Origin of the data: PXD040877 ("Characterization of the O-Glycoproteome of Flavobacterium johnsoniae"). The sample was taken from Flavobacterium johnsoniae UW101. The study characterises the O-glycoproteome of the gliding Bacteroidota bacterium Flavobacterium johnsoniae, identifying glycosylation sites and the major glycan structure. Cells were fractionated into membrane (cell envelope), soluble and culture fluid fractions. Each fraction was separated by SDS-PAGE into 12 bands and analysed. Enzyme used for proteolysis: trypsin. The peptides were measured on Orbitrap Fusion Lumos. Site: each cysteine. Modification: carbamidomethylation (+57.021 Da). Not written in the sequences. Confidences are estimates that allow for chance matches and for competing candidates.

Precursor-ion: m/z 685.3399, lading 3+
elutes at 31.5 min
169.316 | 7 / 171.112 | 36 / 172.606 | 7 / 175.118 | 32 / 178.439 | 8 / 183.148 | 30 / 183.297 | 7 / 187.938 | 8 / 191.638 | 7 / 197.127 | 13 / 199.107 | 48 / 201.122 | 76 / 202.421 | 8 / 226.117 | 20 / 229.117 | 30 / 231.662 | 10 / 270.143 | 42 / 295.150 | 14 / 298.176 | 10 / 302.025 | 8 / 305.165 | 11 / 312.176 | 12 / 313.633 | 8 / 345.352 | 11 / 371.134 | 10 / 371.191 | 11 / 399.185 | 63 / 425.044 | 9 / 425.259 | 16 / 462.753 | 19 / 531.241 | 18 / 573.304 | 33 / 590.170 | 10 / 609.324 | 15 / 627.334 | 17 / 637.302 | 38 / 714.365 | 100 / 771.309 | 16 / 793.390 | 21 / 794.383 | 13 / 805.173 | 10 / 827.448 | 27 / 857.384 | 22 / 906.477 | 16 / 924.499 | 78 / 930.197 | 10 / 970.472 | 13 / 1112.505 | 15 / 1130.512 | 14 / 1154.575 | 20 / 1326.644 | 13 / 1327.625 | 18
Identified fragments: TP-CO internal = 171.11; y1 = 175.12; TP internal = 199.11; a2 = 201.12; b2 = 229.12; y2-NH3 = 295.15; PIS internal = 298.18; y2 = 312.18; y3 = 425.26; y7++ = 462.75; y4-H2O = 609.32; y4 = 627.33; y5 = 714.37; y6 = 827.45; y7 = 924.50; b10-H2O = 1112.51; b10 = 1130.51; y11 = 1326.64
Best match: DLIEEKGDETPISW(+15.99)LHR
P(correct): 90%
Other contenders: -
Modified residues: oxidation on W14; Share of listed intensity explained: 51%; Protein's organism: Flavobacterium johnsoniae; Precursor neutral mass: 2052.998 Da